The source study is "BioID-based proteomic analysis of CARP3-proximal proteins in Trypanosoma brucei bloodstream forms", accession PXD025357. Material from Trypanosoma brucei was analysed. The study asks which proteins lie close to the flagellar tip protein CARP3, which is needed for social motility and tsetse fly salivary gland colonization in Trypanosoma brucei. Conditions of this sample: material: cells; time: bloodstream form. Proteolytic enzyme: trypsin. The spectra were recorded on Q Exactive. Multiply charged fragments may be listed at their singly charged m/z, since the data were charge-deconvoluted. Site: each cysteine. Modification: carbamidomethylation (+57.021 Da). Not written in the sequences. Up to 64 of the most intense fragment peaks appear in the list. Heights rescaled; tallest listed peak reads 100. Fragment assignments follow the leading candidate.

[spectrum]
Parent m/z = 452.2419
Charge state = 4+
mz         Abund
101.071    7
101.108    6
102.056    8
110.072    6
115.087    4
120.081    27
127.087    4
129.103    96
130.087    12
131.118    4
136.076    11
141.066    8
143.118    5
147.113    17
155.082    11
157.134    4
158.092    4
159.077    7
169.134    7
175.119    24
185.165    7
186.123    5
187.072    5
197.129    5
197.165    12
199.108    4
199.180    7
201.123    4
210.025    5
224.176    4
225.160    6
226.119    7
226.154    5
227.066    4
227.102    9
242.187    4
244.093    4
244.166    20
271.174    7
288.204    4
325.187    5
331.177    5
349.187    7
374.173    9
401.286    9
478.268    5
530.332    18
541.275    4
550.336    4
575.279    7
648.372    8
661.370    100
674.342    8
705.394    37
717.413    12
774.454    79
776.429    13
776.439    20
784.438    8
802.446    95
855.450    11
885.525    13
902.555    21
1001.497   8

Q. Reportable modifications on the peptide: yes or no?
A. None to report.

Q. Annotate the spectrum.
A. 147.11 y1, 550.34 y4, 776.43 y6, 186.12 b2, 349.19 b3, 575.28 b5, 674.34 b6, 129.10 y1-H2O, 130.09 y1-NH3, 661.37 y5-H2O, 1001.50 y8-H2O, 331.18 b3-H2O, 374.17 internal-PEF, 101.07 Imm-Q, 101.11 Imm-K, 102.06 Imm-E, 120.08 Imm-F, 136.08 Imm-Y

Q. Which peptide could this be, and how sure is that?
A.
1. GKYPEVLQDPEFQKK | near certain

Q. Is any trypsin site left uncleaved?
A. Yes; the enzyme missed 2, after K2 and K14.